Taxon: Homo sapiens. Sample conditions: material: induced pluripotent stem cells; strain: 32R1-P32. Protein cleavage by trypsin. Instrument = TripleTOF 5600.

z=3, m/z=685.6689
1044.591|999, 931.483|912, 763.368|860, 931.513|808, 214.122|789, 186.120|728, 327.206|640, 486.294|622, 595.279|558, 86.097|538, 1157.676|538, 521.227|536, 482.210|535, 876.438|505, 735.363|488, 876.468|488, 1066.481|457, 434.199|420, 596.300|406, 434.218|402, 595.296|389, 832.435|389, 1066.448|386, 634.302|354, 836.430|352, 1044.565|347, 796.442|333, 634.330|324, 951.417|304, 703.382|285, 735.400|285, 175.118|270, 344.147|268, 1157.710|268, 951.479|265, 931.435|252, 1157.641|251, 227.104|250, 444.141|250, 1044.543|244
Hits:
1) HSQELPAILDDTTLSGSDR (90%)
Protein match: Condensin complex subunit 1 (NCAPD2, Q15021); Protein positions: 92-110; Species: Homo sapiens; Neutral mass: 2053.985 Da
Ions assigned: 86.097 -> immonium L/I; 175.118 -> y1; 344.147 -> internal LDD; 434.199 -> y4; 521.227 -> y5; 595.279 -> b5; 735.363 -> y7; 763.368 -> b7; 876.468 -> b8; 1066.481 -> y10